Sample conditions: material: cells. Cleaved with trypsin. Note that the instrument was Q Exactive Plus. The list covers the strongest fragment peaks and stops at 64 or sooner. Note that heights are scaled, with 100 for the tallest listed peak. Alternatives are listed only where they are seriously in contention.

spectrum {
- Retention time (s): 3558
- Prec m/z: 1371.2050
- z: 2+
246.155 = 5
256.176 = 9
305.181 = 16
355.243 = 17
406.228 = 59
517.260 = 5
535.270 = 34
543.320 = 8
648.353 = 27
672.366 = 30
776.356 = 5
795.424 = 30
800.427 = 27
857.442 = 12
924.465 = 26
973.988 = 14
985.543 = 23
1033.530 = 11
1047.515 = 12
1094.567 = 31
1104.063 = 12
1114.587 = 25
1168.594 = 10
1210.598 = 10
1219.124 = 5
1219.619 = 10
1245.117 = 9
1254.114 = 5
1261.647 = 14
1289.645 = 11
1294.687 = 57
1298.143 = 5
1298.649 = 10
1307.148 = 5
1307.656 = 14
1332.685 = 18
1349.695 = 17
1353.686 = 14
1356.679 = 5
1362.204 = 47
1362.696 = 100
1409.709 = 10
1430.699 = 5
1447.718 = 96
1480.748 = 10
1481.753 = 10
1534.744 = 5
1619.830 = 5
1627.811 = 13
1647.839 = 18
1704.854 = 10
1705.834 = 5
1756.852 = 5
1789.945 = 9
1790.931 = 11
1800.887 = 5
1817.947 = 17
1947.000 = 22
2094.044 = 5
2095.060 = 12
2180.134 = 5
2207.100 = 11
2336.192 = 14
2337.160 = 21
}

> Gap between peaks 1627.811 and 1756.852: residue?
The gap is 129.041, which matches glutamate (E), residue mass 129.043.

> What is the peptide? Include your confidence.
RVVSTEQGKEFADSLGIEFLETSAK
P(correct): 99%
Other possibilities: n/a

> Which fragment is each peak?
256.176 b2+
305.181 y3+
355.243 b3+
406.228 y4+
517.260 y5-H2O+
535.270 y5+
543.320 b5+
648.353 y6+
672.366 b6+
795.424 y7+
800.427 b7+
857.442 b8+
924.465 y8+
973.988 b18++
985.543 b9+
1047.515 b19++
1094.567 y10+
1104.063 b20++
1114.587 b10+
1168.594 b21++
1210.598 b22-NH3++
1219.124 b22++
1219.619 b22++ M+1
1254.114 b23-NH3++
1261.647 b11+
1289.645 b24-NH3++
1294.687 y12+
1298.143 b24++
1298.649 b24++ M+1
1332.685 b12+
1362.204 parent-H2O++
1362.696 parent-NH3++
1409.709 y13+
1430.699 b13-NH3+
1447.718 b13+
1480.748 y14+
1481.753 y14+ M+1
1534.744 b14+
1619.830 a15+
1627.811 y15+
1647.839 b15+
1704.854 b16+
1756.852 y16+
1789.945 a17+
1800.887 b17-NH3+
1817.947 b17+
1947.000 b18+
2094.044 b19+
2095.060 b19+ M+1
2207.100 b20+
2336.192 b21+

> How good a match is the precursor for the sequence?
Compared with the calculated m/z (1371.2032), the error amounts to +1.3 ppm.

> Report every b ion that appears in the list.
b2, b3, b5, b6, b7, b8, b9, b10, b11, b12, b13, b14, b15, b16, b17, b18, b19, b20, b21, b22 and b24.